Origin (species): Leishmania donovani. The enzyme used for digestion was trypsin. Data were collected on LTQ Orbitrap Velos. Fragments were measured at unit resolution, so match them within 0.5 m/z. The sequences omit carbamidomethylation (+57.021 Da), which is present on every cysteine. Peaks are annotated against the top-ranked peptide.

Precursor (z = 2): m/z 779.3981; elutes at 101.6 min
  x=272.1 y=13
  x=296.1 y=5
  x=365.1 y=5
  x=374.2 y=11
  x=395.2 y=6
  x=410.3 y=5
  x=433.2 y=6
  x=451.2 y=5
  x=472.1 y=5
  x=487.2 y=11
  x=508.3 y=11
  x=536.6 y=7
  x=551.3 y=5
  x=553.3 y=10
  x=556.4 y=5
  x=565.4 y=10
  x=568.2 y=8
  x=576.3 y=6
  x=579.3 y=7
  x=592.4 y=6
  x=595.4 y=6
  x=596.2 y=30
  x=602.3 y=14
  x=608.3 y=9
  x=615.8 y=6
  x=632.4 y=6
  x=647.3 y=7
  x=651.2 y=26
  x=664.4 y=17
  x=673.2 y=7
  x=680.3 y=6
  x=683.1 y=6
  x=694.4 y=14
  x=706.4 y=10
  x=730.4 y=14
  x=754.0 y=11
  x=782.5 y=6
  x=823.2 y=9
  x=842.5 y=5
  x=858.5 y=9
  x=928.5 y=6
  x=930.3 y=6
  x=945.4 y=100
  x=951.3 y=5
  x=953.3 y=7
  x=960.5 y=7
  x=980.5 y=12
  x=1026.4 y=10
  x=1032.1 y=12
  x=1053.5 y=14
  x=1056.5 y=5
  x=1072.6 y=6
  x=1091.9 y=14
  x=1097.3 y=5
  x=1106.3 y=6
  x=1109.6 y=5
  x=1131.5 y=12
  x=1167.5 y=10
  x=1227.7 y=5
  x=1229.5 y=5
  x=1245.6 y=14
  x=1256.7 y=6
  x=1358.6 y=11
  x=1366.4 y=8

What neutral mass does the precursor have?
Neutral mass = 2 × (m/z − 1.00728) = 1556.782 Da.

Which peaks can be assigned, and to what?
- y3, 374.2
- y4, 487.2
- y5, 602.3
- y6, 730.4
- y7, 858.5
- y8, 945.4
- y9, 1131.5
- y10, 1245.6
- y11, 1358.6
- y12-18^2, 706.4
- b3-17, 296.1
- b4-17, 410.3
- b5-18, 595.4
- b5-17, 596.2
- b9-18, 1053.5
- b10-17, 1167.5

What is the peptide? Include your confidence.
QALNWSQQDLAQR
Estimated confidence: confident